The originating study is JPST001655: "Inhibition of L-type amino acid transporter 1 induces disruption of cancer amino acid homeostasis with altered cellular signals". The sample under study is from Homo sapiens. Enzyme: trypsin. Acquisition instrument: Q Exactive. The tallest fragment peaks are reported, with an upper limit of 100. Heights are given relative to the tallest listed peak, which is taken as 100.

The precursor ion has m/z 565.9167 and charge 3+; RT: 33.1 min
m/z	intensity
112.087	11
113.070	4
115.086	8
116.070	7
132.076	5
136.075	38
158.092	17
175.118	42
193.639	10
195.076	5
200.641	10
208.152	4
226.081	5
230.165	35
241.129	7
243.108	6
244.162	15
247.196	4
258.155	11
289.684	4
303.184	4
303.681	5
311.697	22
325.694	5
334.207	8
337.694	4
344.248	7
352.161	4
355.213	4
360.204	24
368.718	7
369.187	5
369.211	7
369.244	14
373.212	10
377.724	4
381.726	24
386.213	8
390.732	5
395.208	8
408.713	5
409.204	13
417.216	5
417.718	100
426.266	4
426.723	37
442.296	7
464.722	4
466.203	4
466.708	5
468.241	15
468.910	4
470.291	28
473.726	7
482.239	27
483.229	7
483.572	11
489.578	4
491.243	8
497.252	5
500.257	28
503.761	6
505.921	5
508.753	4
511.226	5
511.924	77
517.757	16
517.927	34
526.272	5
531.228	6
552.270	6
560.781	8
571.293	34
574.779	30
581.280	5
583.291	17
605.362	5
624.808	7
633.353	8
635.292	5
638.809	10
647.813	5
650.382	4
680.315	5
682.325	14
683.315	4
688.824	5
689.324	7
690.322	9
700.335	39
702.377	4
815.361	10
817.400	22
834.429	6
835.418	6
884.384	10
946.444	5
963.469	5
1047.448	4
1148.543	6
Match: [TMT6plex]-RTYS[Phospho]DEANQM[Oxidation]R [very strong, 99%]
Chemical formula: C62[13C]4H108N20[15N]O27PS; Error: -0.2 ppm; Intensity explained: 45%; Protein match: Rab11 family-interacting protein 5 (RAB11FIP5, Q9BXF6); Protein positions: 304-314; Taxon: Homo sapiens; Neutral mass: 1694.728 Da
Ions assigned: y1 = 175.118, y5 = 635.292, b1^2+ = 193.639, b2^2+ = 244.162, b3 = 650.382, b3^2+ = 325.694, b5^2+ = 466.708, b6^2+ = 531.228, y1-NH3 = 158.092, y2-CH4SO = 258.155, y3-CH4SO = 386.213, y4-CH4SO = 500.257, y5-CH4SO = 571.293, y6-CH4SO = 700.335, y7-CH4SO = 815.361, b2-NH3 = 470.291, b3-NH3 = 633.353, b4-H3PO4^2+ = 360.204, b5-H3PO4 = 834.429, b5-H3PO4^2+ = 417.718, b6-H3PO4 = 963.469, b6-H3PO4^2+ = 482.239, b7-H3PO4^2+ = 517.757, b8-H3PO4 = 1148.543, b8-H3PO4^2+ = 574.779, b9-H3PO4^2+ = 638.809, immonium R-NH3 = 112.087, immonium Y = 136.075